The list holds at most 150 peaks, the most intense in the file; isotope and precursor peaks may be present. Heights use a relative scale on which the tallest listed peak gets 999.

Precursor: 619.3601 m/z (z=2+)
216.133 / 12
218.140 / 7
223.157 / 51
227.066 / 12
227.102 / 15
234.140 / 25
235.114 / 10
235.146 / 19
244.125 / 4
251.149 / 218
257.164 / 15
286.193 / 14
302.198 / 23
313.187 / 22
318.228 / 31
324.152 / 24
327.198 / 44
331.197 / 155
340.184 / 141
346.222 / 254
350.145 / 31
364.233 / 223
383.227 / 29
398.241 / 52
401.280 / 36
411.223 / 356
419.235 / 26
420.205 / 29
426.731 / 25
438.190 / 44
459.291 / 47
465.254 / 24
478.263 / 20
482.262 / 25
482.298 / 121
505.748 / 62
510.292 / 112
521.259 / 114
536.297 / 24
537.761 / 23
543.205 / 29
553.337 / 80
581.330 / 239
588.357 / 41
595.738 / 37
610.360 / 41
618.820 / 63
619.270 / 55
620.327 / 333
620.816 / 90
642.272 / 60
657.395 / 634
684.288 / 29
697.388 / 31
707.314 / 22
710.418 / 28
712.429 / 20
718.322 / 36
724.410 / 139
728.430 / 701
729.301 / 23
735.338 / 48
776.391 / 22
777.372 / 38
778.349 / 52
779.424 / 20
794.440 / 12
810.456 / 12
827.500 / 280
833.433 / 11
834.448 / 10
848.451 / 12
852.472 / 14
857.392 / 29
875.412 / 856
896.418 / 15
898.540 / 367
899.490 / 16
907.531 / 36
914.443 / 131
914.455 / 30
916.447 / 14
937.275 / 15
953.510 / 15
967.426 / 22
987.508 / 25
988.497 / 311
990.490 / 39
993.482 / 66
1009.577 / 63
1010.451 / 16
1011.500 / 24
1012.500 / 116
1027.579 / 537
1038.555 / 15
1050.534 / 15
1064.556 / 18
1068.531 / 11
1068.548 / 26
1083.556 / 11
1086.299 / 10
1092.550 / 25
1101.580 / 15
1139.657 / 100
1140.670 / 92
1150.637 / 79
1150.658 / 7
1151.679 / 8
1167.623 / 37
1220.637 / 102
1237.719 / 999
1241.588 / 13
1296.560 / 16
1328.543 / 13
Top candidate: PLEAVAPTKPSK (99%)
PTMs: none
Precursor error: -1.7 ppm
Bond coverage: 8 of 11
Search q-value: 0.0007
From protein: Filamin-A (FLNA, P21333)
Protein positions: 1058-1069
Species: Homo sapiens
Measured neutral mass: 1236.706 Da
Specificity: one end was not made by the enzyme
Peak identities:
| m/z | ion |
|---|---|
| 216.133 | y2-H2O |
| 234.140 | y2 |
| 313.187 | y3-H2O |
| 331.197 | y3 |
| 340.184 | b3 |
| 383.227 | a4 |
| 398.241 | internal APTK |
| 411.223 | b4 |
| 459.291 | y4 |
| 482.298 | a5 |
| 510.292 | b5 |
| 553.337 | a6 |
| 581.330 | b6 |
| 610.360 | prec-H2O^2 |
| 657.395 | y6 |
| 710.418 | y7-H2O |
| 728.430 | y7 |
| 779.424 | b8 |
| 827.500 | y8 |
| 898.540 | y9 |
| 907.531 | b9 |
| 1009.577 | y10-H2O |
| 1027.579 | y10 |
| 1237.719 | prec |

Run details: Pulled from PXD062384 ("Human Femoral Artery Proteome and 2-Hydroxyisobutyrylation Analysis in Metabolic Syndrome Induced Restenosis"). The sample comes from Homo sapiens. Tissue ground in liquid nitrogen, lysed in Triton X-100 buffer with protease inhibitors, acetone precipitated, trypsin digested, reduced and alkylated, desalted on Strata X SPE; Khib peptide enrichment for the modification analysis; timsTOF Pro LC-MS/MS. Digestion of the proteins employed trypsin. Acquisition instrument: timsTOF Pro. Note that fragments of known charge are reported as if singly charged.